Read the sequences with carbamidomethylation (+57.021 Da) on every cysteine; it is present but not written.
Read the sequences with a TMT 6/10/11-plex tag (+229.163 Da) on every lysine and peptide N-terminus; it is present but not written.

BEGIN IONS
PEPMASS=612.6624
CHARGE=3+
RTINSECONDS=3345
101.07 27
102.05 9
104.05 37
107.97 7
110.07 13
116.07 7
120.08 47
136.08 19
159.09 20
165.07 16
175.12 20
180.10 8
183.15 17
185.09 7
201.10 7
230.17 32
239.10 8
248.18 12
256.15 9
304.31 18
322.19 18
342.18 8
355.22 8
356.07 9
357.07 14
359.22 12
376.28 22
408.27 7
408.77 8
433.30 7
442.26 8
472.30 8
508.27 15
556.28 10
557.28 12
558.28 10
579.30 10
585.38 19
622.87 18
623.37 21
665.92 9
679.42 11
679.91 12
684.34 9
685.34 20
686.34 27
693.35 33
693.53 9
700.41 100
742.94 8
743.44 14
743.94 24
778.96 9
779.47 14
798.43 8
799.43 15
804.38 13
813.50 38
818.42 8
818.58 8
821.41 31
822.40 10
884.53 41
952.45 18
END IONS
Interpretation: ELLDLAMQNAWFR
ID confidence: almost certain
Elemental formula: C81[13C]4H131N20[15N]O22S
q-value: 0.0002
Protein: ATP-dependent RNA helicase DDX42 (Ddx42, A0A8I5ZLP6)
Species: Rattus norvegicus
Precursor neutral mass: 1834.965 Da
Stretches of unproven order: none
Identified fragments: 101.07 [imm Q] | 102.05 [imm E] | 104.05 [imm M] | 120.08 [imm F] | 159.09 [imm W] | 175.12 [y1] | 230.17 [cleaved tag] | 322.19 [y2] | 359.22 [b1] | 472.30 [b2] | 508.27 [y3] | 579.30 [y4] | 585.38 [b3] | 693.35 [y5] | 700.41 [b4] | 804.38 [y6-NH3] | 813.50 [b5] | 821.41 [y6] | 884.53 [b6] | 952.45 [y7]

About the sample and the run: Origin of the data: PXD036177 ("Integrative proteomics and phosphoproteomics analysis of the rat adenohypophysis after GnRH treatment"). Sample: Rattus norvegicus. Sample details: material: adenohypophysis; multiplexed conditions: negative control and GnRH (gonadorelin) treated. Enzymatic digestion was performed using trypsin. Instrument = Q Exactive HF; fragmentation = HCD.